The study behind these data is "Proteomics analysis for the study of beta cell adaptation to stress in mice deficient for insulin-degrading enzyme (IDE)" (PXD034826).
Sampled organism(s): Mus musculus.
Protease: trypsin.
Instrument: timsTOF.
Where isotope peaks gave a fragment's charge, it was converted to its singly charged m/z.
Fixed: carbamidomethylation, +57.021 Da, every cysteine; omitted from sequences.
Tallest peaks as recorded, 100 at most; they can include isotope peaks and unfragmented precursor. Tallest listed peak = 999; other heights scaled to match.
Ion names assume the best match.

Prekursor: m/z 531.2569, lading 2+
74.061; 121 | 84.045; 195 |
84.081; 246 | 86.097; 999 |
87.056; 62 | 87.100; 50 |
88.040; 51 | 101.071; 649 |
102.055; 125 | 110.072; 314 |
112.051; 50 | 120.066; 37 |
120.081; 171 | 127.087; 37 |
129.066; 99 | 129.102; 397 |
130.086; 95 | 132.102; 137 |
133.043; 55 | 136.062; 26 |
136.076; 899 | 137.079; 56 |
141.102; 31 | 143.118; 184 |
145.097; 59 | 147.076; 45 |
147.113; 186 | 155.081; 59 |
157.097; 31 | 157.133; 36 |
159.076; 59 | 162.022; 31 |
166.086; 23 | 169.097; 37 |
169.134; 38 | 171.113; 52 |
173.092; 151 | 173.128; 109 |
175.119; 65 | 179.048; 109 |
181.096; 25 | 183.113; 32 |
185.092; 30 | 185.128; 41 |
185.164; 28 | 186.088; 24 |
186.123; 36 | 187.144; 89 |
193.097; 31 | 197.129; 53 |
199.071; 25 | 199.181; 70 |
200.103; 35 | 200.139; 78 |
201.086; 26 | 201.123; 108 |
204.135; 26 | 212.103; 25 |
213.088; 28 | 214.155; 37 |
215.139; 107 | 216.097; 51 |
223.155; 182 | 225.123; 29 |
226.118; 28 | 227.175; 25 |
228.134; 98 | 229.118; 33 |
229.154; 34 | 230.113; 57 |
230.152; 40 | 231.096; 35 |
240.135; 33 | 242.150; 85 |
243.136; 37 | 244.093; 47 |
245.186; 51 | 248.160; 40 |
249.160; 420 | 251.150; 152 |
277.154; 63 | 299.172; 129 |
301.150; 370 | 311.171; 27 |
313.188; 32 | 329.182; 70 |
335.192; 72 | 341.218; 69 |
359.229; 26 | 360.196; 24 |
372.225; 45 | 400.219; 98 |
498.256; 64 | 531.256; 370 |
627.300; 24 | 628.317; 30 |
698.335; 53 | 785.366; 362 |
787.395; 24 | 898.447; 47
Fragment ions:
147.113 y_1 +K
248.160 y_2 +T
335.192 y_3 +S
498.256 y_4 +Y
627.300 y_5 +E
698.335 y_6 +A
785.366 y_7 +S
898.447 y_8 +L
277.154 b_2 +YL
129.102 y_1-H2O
130.086 y_1-NH3
230.152 y_2-H2O
249.160 a_2
74.061 imm T
84.045 imm E-H2O
84.081 imm K-NH3
86.097 imm L/I
102.055 imm E
136.076 imm Y
87.100 imm L/I M+1
137.079 imm Y M+1
Rank 1: YLSAEYSTK
Certainty: 90%
Modifications: none
Intensity explained: 43%
Measured neutral mass: 1060.499 Da
Cleavage: one end was not made by the enzyme
Order taken from the database: none